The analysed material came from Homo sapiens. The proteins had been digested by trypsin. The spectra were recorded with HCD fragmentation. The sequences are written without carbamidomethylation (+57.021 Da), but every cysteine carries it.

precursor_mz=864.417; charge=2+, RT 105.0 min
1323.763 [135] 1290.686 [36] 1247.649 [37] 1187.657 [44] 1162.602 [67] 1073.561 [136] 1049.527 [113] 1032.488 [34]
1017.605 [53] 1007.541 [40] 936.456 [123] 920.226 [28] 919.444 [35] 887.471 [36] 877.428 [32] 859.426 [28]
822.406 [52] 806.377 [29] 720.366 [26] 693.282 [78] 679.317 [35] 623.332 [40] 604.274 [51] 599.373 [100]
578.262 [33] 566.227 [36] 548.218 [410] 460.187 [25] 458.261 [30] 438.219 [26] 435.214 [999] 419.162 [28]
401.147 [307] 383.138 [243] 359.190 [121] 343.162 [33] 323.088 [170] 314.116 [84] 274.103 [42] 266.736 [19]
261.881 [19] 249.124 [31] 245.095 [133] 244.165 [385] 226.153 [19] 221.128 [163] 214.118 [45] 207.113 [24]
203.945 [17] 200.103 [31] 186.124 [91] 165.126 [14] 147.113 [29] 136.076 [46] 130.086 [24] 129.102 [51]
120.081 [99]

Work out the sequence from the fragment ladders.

The precursor at m/z 864.417, charge 2+, has a neutral mass of 1726.819 Da.

y series (read from the C-terminus; start 19.018, water plus a proton):
y1 147.113: +128.095 = K
y2 244.165: +97.052 = P
y3 359.190: +115.025 = D
y4 458.261: +99.071 = V
y(n) 822.406: +364.145 = a gap (residues unknown)
y(n) 936.456: +114.050 = N
y(n) 1049.527: +113.071 = L/I
y(n) 1162.602: +113.075 = L/I
What remains between the final y ion and the whole peptide (MH+)? 565.22 = a gap (residues unknown)

b series | from N-terminus | start H+ (1.007):
b2 245.095: +244.088 = tentatively D + E, or M(+15.99) + P, order unknown
b4 419.162: +174.067 = maybe S + S
b5 566.227: +147.065 = F
b6 679.317: +113.090 = L/I

So far the sequence reads [244.088][174.067]FLLN[364.145]VDPK, with masses in place of the unread parts. L = Leu or Ile.

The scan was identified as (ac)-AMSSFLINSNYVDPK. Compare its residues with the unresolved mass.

(ac)-AM accounts for the 244.088 gap (calc. 244.088).
SS accounts for the 174.067 gap (calc. 174.064).
SNY accounts for the 364.145 gap (calc. 364.138).
The whole peptide comes to 1726.824 Da, against 1726.819 measured.

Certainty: 99%
Explained peaks: 120.08 = imm F; 129.10 = y1-18; 130.09 = y1-17; 136.08 = imm Y; 147.11 = y1; 226.15 = y2-18; 244.17 = y2; 245.10 = b2; 314.12 = b3-18; 359.19 = y3; 401.15 = b4-18; 419.16 = b4; 458.26 = y4; 548.22 = b5-18; 566.23 = b5; 679.32 = b6; 822.41 = y7; 936.46 = y8; 1032.49 = y9-17; 1049.53 = y9; 1162.60 = y10